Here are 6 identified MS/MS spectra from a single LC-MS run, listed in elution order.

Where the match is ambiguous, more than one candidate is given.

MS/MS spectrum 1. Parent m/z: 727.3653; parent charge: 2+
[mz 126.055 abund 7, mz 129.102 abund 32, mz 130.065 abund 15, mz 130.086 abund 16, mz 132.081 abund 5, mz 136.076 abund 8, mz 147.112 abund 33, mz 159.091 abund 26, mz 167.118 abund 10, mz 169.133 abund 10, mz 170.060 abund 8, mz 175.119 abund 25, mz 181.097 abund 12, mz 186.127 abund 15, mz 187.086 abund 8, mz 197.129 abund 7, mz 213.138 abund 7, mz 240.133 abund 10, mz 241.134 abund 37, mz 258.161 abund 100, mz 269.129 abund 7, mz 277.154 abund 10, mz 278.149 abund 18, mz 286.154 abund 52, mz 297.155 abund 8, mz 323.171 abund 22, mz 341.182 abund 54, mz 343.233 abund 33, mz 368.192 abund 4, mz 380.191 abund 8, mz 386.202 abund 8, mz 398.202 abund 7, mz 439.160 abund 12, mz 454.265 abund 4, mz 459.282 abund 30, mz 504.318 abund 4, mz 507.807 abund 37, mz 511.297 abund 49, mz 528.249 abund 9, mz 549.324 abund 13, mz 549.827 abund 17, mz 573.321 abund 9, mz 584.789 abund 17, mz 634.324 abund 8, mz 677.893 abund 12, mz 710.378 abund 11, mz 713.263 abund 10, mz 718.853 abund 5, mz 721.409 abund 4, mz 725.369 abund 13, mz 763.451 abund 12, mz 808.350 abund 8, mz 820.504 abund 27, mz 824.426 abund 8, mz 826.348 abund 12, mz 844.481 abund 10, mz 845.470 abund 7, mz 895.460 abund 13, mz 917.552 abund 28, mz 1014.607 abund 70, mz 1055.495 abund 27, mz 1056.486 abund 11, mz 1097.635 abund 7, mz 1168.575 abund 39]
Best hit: WVLC[Carbamidomethyl]ANHTEPVK
Assignment confidence: 99%
Peak labels:
y1-H2O	129.102
y1-NH3	130.086
y1	147.112
W immonium	159.091
a2	258.161
b2	286.154
y3	343.233
y4-H2O	454.265
y9²⁺	528.249
y5	573.321
y10²⁺	584.789
y11²⁺	634.324
y6	710.378
parent-NH3²⁺	718.853
y7	824.426
y8	895.460
y9	1055.495
y10	1168.575

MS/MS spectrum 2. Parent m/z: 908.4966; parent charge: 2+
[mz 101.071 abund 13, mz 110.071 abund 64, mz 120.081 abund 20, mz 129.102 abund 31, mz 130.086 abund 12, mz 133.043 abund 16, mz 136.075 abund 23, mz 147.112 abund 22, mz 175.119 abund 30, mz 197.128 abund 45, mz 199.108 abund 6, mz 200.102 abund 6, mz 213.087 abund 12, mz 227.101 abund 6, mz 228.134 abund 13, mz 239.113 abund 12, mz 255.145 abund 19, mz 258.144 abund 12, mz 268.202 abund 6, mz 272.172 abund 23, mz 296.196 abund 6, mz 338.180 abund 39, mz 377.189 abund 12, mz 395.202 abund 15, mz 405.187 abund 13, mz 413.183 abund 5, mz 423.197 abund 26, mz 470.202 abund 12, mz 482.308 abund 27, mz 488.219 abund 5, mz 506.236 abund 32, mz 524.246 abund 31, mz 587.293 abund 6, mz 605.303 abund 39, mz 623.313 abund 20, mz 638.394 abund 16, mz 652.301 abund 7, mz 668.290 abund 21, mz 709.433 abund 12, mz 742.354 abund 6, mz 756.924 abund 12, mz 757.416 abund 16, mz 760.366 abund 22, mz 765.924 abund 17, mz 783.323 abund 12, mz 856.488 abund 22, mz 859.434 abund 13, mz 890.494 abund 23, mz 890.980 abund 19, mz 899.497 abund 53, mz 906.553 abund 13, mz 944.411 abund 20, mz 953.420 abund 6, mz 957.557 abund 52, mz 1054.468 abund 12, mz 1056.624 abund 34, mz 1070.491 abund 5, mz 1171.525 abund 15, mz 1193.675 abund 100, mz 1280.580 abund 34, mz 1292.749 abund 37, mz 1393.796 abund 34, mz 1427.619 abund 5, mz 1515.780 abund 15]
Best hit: EGVHTVHVTFAGVPIPR
Assignment confidence: 99%
Peak labels:
H immonium	110.071
F immonium	120.081
y1	175.119
VP internal	197.128
AGV internal	228.134
HT internal	239.113
y2-NH3	255.145
a3	258.144
y2	272.172
VHT internal	338.180
a4	395.202
b4-H2O	405.187
b4	423.197
y4	482.308
b5-H2O	506.236
b5	524.246
b6-H2O	605.303
b6	623.313
y6	638.394
y7	709.433
b7-H2O	742.354
y14-H2O²⁺	756.924
y14-NH3²⁺	757.416
b7	760.366
y14²⁺	765.924
y8	856.488
b8	859.434
parent-H2O²⁺	899.497
y9	957.557
y10	1056.624
y11	1193.675
y12	1292.749
y13	1393.796

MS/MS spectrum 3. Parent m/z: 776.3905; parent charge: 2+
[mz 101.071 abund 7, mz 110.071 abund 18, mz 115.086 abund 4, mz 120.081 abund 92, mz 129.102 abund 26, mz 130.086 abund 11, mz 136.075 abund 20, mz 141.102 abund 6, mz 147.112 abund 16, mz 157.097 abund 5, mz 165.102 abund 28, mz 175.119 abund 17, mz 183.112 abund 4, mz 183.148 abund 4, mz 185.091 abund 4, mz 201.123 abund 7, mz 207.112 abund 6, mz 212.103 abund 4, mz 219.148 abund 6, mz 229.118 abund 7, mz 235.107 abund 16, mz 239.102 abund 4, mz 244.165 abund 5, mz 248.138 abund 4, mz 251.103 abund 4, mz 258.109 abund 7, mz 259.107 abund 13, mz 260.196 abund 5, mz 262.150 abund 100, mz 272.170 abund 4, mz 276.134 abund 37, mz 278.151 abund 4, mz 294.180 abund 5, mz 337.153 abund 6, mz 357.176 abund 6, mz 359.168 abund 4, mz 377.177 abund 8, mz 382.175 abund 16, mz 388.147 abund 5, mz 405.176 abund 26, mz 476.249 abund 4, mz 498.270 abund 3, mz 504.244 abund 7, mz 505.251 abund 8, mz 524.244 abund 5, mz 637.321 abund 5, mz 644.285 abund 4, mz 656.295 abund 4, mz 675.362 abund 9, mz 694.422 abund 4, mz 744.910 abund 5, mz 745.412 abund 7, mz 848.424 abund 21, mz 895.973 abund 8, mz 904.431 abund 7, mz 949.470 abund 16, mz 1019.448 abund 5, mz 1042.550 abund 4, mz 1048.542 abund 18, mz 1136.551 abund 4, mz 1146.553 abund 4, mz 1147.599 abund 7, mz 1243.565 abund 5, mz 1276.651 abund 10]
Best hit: FQEVVTPNIFN[Deamidated]SR
Assignment confidence: 99%
Peak labels:
Q immonium	101.071
F immonium	120.081
y1	175.119
VT-H2O internal	183.112
VT internal	201.123
PN internal	212.103
EV internal	229.118
a2	248.138
QE internal	258.109
b2-NH3	259.107
y2	262.150
b2	276.134
QEV internal	357.176
y3-H2O	359.168
y3	377.177
b3-NH3	388.147
b3	405.176
a4	476.249
b4	504.244
y4	524.244
y7	848.424
y8	949.470
y9	1048.542
y10	1147.599
y11	1276.651

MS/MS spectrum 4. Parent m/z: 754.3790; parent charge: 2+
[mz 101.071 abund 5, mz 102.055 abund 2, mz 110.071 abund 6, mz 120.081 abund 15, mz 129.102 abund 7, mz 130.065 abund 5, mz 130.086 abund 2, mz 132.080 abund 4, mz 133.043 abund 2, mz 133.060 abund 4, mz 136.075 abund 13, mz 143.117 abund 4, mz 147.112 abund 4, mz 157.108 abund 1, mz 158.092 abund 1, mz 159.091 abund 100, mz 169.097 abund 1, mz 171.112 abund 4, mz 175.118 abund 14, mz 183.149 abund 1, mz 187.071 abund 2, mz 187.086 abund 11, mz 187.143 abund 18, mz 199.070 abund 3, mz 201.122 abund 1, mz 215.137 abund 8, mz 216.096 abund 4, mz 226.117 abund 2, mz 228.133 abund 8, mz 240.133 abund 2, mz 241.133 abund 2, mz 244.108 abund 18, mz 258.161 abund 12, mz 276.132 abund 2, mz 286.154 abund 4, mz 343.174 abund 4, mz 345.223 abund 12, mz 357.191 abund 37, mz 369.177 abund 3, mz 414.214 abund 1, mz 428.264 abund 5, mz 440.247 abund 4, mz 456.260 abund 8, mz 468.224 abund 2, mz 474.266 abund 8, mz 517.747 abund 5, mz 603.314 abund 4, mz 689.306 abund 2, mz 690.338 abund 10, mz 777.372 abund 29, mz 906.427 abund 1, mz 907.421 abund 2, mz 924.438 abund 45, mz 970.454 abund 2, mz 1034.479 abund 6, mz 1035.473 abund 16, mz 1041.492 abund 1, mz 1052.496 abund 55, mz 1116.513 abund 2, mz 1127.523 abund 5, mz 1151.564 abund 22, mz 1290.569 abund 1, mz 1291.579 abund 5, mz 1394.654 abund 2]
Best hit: LGWVQFSSEEGLR
Assignment confidence: 99%
Peak labels:
Q immonium	101.071
E immonium	102.055
F immonium	120.081
a2	143.117
y1-H2O	157.108
y1-NH3	158.092
W immonium	159.091
b2	171.112
y1	175.118
EG internal	187.071
VQ internal	228.133
GW internal	244.108
WV-CO internal	258.161
QF internal	276.132
WV internal	286.154
GWV internal	343.174
y3	345.223
b3	357.191
WVQ internal	414.214
a4	428.264
b4	456.260
y4	474.266
y9-H2O²⁺	517.747
y5	603.314
y6	690.338
y7	777.372
y8-H2O	906.427
y8-NH3	907.421
y8	924.438
b9	1034.479
y9-NH3	1035.473
y9	1052.496
y10	1151.564
y12	1394.654

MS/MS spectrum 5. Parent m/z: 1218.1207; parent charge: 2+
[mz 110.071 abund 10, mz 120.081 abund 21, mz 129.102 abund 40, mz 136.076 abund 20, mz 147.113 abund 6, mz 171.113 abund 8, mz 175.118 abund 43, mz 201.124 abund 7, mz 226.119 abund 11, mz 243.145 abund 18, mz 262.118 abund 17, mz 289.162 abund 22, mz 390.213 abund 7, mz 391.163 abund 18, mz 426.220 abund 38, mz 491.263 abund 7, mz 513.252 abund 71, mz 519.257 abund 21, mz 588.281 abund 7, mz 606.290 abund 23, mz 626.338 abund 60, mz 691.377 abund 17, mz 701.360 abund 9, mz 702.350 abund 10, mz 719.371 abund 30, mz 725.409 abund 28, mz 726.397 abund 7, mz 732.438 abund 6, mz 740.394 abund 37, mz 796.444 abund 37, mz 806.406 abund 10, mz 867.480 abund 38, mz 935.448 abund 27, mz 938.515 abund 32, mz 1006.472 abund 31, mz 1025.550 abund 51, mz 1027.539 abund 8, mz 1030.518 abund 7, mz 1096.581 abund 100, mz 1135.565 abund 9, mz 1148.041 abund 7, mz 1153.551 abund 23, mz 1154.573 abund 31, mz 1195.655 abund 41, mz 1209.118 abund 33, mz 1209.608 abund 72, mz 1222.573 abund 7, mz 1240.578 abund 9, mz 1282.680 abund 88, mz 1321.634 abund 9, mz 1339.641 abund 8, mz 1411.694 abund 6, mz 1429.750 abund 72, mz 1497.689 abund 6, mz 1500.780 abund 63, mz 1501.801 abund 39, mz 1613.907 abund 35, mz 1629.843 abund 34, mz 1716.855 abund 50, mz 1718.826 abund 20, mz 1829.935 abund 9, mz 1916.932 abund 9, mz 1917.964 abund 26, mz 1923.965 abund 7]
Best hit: KNFESLSEAFSVASAAAVLSHNR
Assignment confidence: 99%
Peak labels:
H immonium	110.071
F immonium	120.081
VA internal	171.113
y1	175.118
SL internal	201.124
b2-NH3	226.119
b2	243.145
NF internal	262.118
y2	289.162
b3	390.213
NFE internal	391.163
y3	426.220
a4	491.263
y4	513.252
b4	519.257
b5-H2O	588.281
b5	606.290
y5	626.338
a6	691.377
b6-H2O	701.360
b6-NH3	702.350
b6	719.371
y6	725.409
y7	796.444
b7	806.406
y8	867.480
b8	935.448
y9	938.515
b9	1006.472
y10	1025.550
y11	1096.581
b10	1153.551
y12	1195.655
parent-H2O²⁺	1209.118
parent-NH3²⁺	1209.608
b11-H2O	1222.573
b11	1240.578
y13	1282.680
b12-H2O	1321.634
b12	1339.641
y14	1429.750
y15	1500.780
y16	1629.843
y17	1716.855
y18	1829.935

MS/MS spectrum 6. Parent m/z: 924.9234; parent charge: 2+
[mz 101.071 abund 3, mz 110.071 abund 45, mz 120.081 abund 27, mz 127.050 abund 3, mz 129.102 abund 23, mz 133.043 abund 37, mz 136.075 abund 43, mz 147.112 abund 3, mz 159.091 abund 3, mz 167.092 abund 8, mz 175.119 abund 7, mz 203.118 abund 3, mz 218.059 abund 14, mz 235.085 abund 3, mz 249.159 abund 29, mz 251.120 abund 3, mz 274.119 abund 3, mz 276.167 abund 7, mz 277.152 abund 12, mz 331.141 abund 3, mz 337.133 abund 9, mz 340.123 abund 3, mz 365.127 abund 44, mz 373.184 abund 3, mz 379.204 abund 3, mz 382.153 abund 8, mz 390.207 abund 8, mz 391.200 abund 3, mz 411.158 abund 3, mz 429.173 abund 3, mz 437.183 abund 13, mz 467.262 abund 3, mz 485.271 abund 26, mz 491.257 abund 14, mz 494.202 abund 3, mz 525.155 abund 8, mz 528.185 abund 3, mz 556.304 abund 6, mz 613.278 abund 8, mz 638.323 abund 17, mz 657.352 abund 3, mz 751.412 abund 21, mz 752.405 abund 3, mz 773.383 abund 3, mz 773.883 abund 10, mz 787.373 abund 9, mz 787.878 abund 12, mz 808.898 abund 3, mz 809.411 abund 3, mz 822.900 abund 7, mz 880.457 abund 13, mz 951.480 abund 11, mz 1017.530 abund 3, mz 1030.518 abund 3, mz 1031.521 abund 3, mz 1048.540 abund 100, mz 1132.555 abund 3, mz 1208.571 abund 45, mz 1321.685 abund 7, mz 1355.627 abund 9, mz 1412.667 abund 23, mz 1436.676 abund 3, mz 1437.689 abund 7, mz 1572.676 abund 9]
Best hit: YLC[Carbamidomethyl]GFC[Carbamidomethyl]PAELFTNTR
Assignment confidence: 99%
Peak labels:
F immonium	120.081
C(cam) immonium	133.043
Y immonium	136.075
y1	175.119
C[Carbamidomethyl]G internal	218.059
a2	249.159
LC[Carbamidomethyl] internal	274.119
y2	276.167
b2	277.152
LC[Carbamidomethyl]G internal	331.141
C[Carbamidomethyl]GF internal	365.127
y3-NH3	373.184
y3	390.207
b3	437.183
y4	491.257
b4	494.202
C[Carbamidomethyl]GFC[Carbamidomethyl] internal	525.155
y5	638.323
y6	751.412
y7	880.457
y8	951.480
y9-H2O	1030.518
y9-NH3	1031.521
y9	1048.540
y10	1208.571
y11	1355.627
y12	1412.667
y13	1572.676

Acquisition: The biological source of the sample is Homo sapiens. Recorded for this sample: run type: fraction series; strain: HCCLM3; material: cells; health: hepatocellular carcinoma; method: Q Exactive, data-dependent LC-MS/MS. Fragmentation was carried out by HCD.